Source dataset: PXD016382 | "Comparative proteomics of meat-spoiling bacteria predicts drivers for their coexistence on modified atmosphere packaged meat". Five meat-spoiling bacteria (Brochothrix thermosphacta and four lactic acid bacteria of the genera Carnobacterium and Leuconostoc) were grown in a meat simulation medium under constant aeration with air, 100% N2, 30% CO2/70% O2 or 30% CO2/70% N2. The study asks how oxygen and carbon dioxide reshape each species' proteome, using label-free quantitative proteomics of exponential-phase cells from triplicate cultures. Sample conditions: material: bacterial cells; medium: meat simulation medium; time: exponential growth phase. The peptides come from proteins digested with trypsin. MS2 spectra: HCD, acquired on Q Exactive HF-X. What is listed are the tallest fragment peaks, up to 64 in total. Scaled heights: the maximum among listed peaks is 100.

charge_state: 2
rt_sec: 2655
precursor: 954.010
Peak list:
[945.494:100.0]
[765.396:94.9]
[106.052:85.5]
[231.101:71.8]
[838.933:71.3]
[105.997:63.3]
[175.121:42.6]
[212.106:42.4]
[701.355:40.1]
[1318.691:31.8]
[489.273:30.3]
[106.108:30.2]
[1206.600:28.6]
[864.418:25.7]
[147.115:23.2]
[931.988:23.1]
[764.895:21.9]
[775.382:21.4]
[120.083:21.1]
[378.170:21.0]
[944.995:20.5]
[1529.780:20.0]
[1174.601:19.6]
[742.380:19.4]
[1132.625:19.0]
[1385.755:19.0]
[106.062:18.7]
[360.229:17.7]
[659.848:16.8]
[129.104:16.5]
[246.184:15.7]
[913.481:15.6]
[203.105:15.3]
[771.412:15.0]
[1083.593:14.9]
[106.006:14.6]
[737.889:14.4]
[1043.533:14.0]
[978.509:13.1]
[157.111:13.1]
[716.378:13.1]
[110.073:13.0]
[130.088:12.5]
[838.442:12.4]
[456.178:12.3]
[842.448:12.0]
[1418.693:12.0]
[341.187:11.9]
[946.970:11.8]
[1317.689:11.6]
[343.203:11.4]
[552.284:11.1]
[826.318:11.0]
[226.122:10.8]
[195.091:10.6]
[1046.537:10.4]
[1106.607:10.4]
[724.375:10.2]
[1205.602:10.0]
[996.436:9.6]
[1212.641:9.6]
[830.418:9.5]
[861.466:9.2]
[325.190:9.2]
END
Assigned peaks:
| m/z | ion |
|---|---|
| 175.121 | y1 |
| 861.466 | y8 |
| 1132.625 | y11 |
| 737.889 | y14^2 |
| 775.382 | b6 |
| 1046.537 | b9 |
| 552.284 | b10^2 |
| 1174.601 | b11 |
| 157.111 | y1-18 |
| 716.378 | y6-17 |
| 944.995 | parent-18^2 |
| 945.494 | parent-17^2 |
| 226.122 | int(GAP) |
| 325.190 | int(PQV) |
| 120.083 | imm(F) |
Proposed sequence: REFNVEATVGAPQVAYR
Conf.: very likely, 90%
Mods: none; Calculated mass: 1905.9697 Da; Explained intensity: 23%; Backbone bonds with an ion: 6 of 16; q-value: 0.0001; Precursor neutral mass: 1906.005 Da; Order not shown by the fragments: R1-F3, N4-E6, A7-V9, P12-Y16